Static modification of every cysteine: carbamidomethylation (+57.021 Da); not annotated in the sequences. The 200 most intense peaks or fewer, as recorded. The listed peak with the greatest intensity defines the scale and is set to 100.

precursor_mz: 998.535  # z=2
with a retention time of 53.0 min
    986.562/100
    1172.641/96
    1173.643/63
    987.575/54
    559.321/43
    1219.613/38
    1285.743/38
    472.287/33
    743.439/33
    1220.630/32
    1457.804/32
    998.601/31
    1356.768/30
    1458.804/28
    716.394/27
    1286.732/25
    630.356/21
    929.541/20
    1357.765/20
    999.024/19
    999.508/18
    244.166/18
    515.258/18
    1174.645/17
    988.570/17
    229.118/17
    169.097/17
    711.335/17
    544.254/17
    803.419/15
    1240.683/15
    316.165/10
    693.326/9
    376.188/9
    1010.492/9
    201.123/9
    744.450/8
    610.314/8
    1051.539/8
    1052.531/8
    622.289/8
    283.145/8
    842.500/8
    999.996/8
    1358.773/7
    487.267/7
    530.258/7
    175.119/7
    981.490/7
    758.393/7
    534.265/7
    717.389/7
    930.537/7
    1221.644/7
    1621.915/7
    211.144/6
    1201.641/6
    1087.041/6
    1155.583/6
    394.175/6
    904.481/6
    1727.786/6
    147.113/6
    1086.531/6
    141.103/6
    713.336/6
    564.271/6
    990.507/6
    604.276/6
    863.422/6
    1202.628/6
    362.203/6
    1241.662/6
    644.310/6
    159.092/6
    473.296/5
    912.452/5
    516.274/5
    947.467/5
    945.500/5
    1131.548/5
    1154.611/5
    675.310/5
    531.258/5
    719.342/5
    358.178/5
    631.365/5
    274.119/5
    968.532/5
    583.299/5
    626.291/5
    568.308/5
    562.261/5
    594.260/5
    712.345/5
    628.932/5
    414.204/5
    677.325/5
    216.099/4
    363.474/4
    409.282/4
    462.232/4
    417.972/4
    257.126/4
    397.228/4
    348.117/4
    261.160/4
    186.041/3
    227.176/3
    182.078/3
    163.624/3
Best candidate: EVFYTALWGSVLASPSIR
Posterior probability: 99%
Formula: C94H142N22O26; Share of listed intensity explained: 45%; Backbone bonds with an ion: 13 of 17; Protein match: Protein DOP1B (DOP1B, Q9Y3R5); Location: 179-196; Precursor neutral mass: 1995.055 Da
Assigned peaks: 159.092 immonium W; 175.119 y1+; 201.123 a2+; 229.118 b2+; 358.178 b3-H2O+; 376.188 b3+; 472.287 y4+; 559.321 y5+; 622.289 b5-H2O+; 630.356 y6+; 631.365 y6+ iso1; 693.326 b6-H2O+; 711.335 b6+; 743.439 y7+; 929.541 y9+; 930.537 y9+ iso1; 986.562 y10+; 1010.492 b8+; 1172.641 y11+; 1173.643 y11+ iso1; 1174.645 y11+ iso2; 1356.768 y13+; 1357.765 y13+ iso1; 1358.773 y13+ iso2; 1457.804 y14+; 1458.804 y14+ iso1

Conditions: The sample was obtained from Homo sapiens. Ion dissociation was performed by HCD.